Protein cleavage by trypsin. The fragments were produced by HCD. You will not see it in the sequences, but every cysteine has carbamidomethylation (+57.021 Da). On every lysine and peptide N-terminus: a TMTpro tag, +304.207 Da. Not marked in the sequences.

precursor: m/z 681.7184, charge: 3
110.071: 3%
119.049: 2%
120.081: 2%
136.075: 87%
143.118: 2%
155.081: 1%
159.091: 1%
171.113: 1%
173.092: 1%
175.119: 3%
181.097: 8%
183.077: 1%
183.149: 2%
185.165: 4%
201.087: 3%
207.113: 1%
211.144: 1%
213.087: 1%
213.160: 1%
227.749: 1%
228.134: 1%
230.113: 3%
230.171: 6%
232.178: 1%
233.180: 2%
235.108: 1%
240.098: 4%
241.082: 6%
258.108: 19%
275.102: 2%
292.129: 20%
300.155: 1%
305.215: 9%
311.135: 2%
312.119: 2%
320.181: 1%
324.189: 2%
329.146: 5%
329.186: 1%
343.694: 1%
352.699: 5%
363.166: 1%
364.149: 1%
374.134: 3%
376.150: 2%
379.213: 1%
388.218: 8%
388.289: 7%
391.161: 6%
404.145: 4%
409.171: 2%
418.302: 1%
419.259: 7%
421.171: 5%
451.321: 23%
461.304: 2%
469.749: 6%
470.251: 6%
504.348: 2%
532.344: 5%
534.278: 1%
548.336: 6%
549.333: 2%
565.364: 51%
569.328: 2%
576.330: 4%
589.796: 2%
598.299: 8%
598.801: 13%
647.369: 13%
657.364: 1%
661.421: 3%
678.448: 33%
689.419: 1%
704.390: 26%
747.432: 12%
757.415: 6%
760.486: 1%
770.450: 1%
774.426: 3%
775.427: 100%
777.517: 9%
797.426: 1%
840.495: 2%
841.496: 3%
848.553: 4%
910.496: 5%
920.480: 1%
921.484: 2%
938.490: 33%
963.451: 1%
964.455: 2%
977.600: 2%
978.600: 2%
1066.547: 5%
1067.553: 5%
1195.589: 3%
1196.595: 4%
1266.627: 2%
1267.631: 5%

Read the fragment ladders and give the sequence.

The precursor has m/z 681.7184 and charge 3+, which gives a neutral mass of 2042.133 Da.

Beginning at water plus a proton (19.018), read the y ions from the C-terminus:
y1 451.321: +432.303 = K(+304.21)
y2 565.364: +114.043 = N
y3 678.448: +113.084 = L/I
y4 777.517: +99.069 = V
y5 848.553: +71.036 = A
y6 977.600: +129.047 = E
MH+ minus the last y ion: 1065.54 = a gap that this step does not resolve

Here is the b series, read from the N-terminus and starting from a proton (1.007):
b1 419.259: +418.252 = N with the terminal +304.21
b2 532.344: +113.085 = L/I
b3 647.369: +115.025 = D
b4 704.390: +57.021 = G
b5 775.427: +71.037 = A
b6 938.490: +163.063 = Y
b7 1066.547: +128.057 = Q
b8 1195.589: +129.042 = E
b9 1266.627: +71.038 = A

Calculated mass 2042.129 Da; matched peptide NLDGAYQEAVINK. The mass differences alone cannot distinguish L from I.

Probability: 0.99
Annotated peaks: imm(Y) 136.075; internal-AV-28 143.118; internal-AV 171.113; internal-EA-28 173.092; internal-EA-18 183.077; internal-VI-28 185.165; internal-EA 201.087; internal-AY-28 207.113; internal-VI 213.160; internal-IN 228.134; internal-QE-28 230.113; internal-AY 235.108; internal-QE-18 240.098; internal-QE 258.108; internal-YQ 292.129; internal-EAV 300.155; intact tag 305.215; internal-QEA-18 311.135; internal-QEA 329.146; internal-AYQ 363.166; b1 419.259; internal-YQE 421.171; y1 451.321; a2 504.348; b2 532.344; y2-17 548.336; y2 565.364; b3 647.369; y3-17 661.421; y3 678.448; b4 704.390; a5 747.432; b5-18 757.415; y4-17 760.486; b5 775.427; y4 777.517; y5 848.553; a6 910.496; b6-18 920.480; b6 938.490; y6 977.600; y6 isotope 978.600; b7 1066.547; b7 isotope 1067.553; b8 1195.589; b9 1266.627